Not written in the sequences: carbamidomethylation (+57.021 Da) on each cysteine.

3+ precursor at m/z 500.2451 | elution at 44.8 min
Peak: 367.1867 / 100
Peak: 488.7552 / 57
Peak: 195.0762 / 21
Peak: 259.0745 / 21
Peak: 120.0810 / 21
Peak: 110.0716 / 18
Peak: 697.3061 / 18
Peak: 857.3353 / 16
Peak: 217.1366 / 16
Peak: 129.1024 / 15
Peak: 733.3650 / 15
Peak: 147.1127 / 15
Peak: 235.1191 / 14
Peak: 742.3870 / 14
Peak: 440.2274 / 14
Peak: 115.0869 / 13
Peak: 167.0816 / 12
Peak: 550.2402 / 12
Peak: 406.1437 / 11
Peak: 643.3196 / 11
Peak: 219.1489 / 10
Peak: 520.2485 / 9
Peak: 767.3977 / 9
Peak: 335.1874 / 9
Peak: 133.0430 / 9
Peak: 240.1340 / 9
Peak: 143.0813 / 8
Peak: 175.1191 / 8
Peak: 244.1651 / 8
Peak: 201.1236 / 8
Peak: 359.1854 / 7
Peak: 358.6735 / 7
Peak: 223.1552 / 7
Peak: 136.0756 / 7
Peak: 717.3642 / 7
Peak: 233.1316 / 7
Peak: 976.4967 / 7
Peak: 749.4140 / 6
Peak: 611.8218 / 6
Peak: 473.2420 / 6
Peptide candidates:
- EM[Oxidation]FVPHVMEHVK (0.99)
PTMs: oxidation on M2
Share of listed intensity explained: 35%
Bonds covered: 6 of 11
From protein: Zinc finger protein Rlf (RLF, Q13129)
Organism: Homo sapiens
Measured neutral mass: 1497.713 Da
Order not fixed by the main ion series: E1-M2, F3-V4, M8-V11
Marked peaks:
110.0716: immonium H
120.0810: immonium F
129.1024: y1-H2O
147.1127: y1
259.0745: b2-H2O
406.1437: b3-H2O
440.2274: y7++
488.7552: y8++
611.8218: y10++
643.3196: y5
742.3870: y6
976.4967: y8

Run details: This sample is of Homo sapiens origin. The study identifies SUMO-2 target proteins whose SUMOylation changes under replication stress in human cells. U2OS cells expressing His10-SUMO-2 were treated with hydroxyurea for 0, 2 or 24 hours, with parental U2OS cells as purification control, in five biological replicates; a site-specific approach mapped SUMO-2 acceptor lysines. Sample details: strain: U2OS; treatment: hydroxyurea; time: 2 h; extract: His10-SUMO-2 conjugate purification (denaturing). Proteins were subjected to digestion with trypsin. The experiment used HCD for fragmentation.